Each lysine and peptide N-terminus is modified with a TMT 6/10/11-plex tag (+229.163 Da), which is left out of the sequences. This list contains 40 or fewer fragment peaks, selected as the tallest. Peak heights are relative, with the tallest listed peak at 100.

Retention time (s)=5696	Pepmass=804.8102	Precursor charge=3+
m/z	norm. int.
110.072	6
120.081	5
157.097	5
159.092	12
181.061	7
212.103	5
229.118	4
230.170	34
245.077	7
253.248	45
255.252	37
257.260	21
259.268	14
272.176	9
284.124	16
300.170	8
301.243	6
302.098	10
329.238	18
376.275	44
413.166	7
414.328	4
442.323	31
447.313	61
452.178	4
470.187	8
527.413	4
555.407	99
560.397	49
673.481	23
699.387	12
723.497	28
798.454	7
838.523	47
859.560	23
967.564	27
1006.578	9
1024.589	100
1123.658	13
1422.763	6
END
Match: VILPADEGVESTIWLLAK
Estimated probability: 0.99
Could also be: none found
Modified residues: only the fixed ones
Molecular formula: C107[13C]8H188N22[15N]2O31
Theoretical neutral mass: 2411.4081 Da
Error: +0.3 ppm
Peak assignments:
b8 1024.589
b3 555.407
y2 447.313
y3 560.397
b6 838.523
y1 376.275
tag ion 230.170
b2 442.323
b5 723.497
b7 967.564
y5 859.560
y4 673.481
b1 329.238
int(PAD) 284.124
b9 1123.658
W immonium 159.092
int(DEG) 302.098
b8-H2O 1006.578
int(IW-CO) 272.176
int(PADEG) 470.187
int(IW) 300.170
int(DE) 245.077
int(PADE) 413.166
a1 301.243
b12-H2O 1422.763
int(GV) 157.097
int(VE) 229.118
a2 414.328
a3 527.413

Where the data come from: Organism(s): Lathyrus oleraceus subsp. oleraceus. Yellow pea seeds were treated with radio frequency processing and the protein isolate was analysed by TMT-labelled global proteomics. Runs are fractions of two TMT plexes; the mixed conditions are labelled within each run. Conditions of this sample: material: seed protein isolate. Digestion was done with trypsin. MS/MS acquired on Q Exactive.